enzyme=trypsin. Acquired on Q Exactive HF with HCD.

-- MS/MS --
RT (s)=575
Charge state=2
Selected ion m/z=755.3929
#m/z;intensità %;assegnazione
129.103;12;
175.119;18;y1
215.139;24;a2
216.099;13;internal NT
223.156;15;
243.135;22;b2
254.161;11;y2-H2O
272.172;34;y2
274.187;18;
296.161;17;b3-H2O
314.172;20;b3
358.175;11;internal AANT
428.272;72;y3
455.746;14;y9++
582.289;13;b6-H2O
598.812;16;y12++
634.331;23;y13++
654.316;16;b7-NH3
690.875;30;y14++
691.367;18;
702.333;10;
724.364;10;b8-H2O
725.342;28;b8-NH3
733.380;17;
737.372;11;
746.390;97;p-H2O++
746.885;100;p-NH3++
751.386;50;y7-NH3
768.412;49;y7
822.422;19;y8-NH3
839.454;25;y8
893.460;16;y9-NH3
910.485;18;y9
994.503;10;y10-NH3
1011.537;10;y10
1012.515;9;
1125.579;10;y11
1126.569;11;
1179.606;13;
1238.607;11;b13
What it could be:
1. ELAANTAAPAGDRPR [confident, 99%]
Elemental formula: C62H104N22O22; Error: +1.1 ppm; Measured neutral mass: 1508.771 Da; Stretches of unproven order: P9-D12